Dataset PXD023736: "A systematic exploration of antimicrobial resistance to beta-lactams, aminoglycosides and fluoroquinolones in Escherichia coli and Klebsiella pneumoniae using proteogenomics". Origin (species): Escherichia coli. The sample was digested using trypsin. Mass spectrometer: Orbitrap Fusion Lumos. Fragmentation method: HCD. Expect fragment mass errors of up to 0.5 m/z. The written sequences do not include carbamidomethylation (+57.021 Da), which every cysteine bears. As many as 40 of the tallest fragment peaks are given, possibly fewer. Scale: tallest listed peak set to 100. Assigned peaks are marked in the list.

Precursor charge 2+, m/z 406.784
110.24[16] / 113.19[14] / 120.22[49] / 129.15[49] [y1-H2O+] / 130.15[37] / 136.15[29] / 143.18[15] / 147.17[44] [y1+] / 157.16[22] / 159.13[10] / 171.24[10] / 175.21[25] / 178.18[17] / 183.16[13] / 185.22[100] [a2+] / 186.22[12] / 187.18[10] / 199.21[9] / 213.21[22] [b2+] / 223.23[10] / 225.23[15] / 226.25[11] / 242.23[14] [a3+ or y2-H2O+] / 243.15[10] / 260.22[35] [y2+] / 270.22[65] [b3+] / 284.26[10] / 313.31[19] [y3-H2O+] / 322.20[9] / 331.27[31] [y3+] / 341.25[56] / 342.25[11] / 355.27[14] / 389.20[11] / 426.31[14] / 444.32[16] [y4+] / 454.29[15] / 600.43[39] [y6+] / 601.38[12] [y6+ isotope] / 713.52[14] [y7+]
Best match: VLGVIALK (confidence 0.99)
Mods: none
Explained intensity: 49%
Backbone bonds with an ion: 7 of 7
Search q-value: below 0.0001
Neutral mass: 811.553 Da